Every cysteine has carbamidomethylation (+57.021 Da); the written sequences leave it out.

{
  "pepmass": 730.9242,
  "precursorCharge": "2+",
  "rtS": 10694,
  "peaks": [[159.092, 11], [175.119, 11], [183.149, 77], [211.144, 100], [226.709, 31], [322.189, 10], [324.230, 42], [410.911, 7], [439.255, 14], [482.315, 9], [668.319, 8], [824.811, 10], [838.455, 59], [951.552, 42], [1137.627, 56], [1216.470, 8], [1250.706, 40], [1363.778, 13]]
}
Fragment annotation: 159.09: immonium W | 175.12: y1 | 183.15: a2 | 211.14: b2 | 322.19: y2 | 324.23: b3 | 838.46: y6 | 951.55: y7 | 1137.63: y8 | 1250.71: y9 | 1363.78: y10
Possible sequences: {"PLLWIFQQLFR": "confident, 99%"}
Theoretical neutral mass: 1459.8340 Da | Matched intensity: 84% | Backbone bonds with an ion: 7 of 10 | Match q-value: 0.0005 | From protein: pre-rRNA 2'-O-ribose RNA methyltransferase FTSJ3 (FTSJ3, Q8IY81) | Position in protein: 166-176 | Taxon: Homo sapiens | Cleavage: one end was not made by the enzyme | Stretches of unproven order: F6-L9

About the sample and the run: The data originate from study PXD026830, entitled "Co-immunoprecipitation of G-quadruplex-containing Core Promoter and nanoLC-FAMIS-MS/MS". Sample origin: Homo sapiens. Recorded for this sample: strain: HEK293T; material: nuclear extract; extract: pull-down with biotinylated G4-containing core promoter DNA; treatment: TMPyP4; dose: 20 µM. Enzymatic digestion was performed using trypsin. The mass spectrometer used was Orbitrap Exploris 480, with HCD as the fragmentation method.